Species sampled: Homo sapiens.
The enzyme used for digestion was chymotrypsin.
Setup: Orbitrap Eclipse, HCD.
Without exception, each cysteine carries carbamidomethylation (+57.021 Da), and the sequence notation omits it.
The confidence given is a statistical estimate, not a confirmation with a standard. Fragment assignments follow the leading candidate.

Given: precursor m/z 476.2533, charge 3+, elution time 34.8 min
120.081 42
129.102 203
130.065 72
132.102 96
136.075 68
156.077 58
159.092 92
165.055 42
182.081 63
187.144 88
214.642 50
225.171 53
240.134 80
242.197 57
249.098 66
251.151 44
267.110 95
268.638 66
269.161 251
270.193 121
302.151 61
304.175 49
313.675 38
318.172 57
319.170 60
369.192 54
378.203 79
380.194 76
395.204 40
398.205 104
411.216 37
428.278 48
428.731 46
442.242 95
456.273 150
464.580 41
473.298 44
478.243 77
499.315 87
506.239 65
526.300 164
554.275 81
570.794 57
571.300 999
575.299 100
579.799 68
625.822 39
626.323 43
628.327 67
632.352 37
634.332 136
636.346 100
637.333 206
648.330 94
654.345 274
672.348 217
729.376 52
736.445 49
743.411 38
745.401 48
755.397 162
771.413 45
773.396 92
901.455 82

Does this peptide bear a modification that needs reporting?
Nope.

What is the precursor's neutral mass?
Neutral mass = 3 × (m/z − 1.00728) = 1425.738 Da.

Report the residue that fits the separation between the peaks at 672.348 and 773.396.
Between the peaks lies a gap of 101.048, matching threonine (T), for which the residue mass is 101.048.

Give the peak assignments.
b4 571.300
y2 269.161
b5 672.348
y5-NH3 637.333
y4 526.300
b3 456.273
b2 270.193
y3 398.205
y5-H2O 636.346
y1 132.102
int(EH) 267.110
b10 2+ 648.330
b6 773.396
imm(W) 159.092
b7 901.455
b4-NH3 554.275
y6 2+ 378.203
y3-H2O 380.194
b9 2+ 579.799
int(EH-H2O) 249.098
y5-NH3 2+ 319.170
b9-H2O 2+ 570.794
a2 242.197
a3 428.278
a6 745.401
y7 2+ 428.731
y2-H2O 251.151
int(KEH) 395.204

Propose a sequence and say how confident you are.
RIWDTTQKEHL [99%]

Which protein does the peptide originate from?
WD repeat-containing protein 1 (WDR1, O75083), residues 83 to 93.

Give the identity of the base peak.
m/z 571.300 corresponds to b4, i.e. the first 4 residues (RIWD), charge 1+.